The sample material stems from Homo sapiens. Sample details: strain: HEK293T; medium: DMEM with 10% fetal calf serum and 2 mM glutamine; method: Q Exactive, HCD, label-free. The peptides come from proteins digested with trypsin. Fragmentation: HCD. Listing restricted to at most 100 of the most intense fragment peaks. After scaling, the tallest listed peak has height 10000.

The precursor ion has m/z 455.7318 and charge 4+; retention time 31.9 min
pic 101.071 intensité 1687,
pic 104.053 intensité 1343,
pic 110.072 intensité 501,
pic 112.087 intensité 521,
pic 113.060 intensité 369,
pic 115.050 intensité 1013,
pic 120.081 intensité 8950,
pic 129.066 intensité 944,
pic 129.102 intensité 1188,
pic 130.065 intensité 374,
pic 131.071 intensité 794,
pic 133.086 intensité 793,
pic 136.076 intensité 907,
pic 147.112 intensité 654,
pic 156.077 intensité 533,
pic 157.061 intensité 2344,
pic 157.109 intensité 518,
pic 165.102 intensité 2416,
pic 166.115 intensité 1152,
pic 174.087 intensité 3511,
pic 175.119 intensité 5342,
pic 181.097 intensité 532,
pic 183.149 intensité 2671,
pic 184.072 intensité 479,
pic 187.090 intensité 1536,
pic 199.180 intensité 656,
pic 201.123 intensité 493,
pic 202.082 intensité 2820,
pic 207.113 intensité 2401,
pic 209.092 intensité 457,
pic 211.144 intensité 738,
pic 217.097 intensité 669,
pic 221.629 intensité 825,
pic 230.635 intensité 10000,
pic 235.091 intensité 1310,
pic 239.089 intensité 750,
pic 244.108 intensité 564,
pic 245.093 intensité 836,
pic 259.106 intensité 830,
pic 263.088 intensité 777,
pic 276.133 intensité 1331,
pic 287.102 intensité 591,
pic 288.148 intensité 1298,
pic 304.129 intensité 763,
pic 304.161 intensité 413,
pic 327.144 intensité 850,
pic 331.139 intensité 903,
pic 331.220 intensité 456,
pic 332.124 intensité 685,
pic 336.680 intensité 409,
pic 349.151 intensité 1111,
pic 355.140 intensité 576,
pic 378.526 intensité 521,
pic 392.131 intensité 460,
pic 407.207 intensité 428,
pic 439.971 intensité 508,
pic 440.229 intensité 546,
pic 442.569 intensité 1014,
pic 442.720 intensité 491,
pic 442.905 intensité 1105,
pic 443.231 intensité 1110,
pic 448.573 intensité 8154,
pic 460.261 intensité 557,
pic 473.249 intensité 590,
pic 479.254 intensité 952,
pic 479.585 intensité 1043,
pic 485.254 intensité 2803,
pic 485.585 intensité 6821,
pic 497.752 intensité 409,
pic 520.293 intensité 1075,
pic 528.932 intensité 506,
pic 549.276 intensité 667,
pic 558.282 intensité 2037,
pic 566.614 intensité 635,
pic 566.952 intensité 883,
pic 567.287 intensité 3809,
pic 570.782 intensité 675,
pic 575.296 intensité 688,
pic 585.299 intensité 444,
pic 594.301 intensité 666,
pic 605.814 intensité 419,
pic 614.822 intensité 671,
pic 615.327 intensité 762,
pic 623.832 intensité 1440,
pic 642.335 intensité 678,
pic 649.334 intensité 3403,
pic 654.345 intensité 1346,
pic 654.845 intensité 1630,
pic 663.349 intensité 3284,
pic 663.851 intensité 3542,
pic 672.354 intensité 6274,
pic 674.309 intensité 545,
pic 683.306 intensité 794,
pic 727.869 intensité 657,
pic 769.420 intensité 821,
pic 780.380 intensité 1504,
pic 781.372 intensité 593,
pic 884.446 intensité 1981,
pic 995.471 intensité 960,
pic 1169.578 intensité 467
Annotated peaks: 175.119 [y1] | 331.220 [y2] | 166.115 [y2 2+] | 460.261 [y3] | 230.635 [y3 2+] | 288.148 [y4 2+] | 567.287 [y9 2+] | 378.526 [y9 3+] | 623.832 [y10 2+] | 672.354 [y11 2+] | 448.573 [y11 3+] | 202.082 [b2] | 349.151 [b3] | 157.109 [y1-H2O] | 443.231 [y3-NH3] | 221.629 [y3-H2O 2+] | 558.282 [y9-H2O 2+] | 614.822 [y10-H2O 2+] | 663.349 [y11-H2O 2+] | 727.869 [y12-NH3 2+] | 184.072 [b2-H2O] | 331.139 [b3-H2O] | 332.124 [b3-NH3] | 174.087 [a2] | 183.149 [internal PI-CO] | 201.123 [internal IS] | 211.144 [internal PI] | 276.133 [internal FQ] | 101.071 [immonium Q] | 112.087 [immonium R-NH3] | 120.081 [immonium F] | 615.327 [y10-H2O 2+ isotope] | 663.851 [y11-H2O 2+ isotope]
Match: NSFQPISSLRDDERR
Certainty: 0.99
Modified residues: none
Monoisotopic mass: 1818.8973 Da
Precursor mass error: +0.5 ppm
Backbone bonds with an ion: 9 of 14
Species: Homo sapiens
Neutral mass: 1818.898 Da
Order not fixed by the main ion series: N1-S2, S7-D11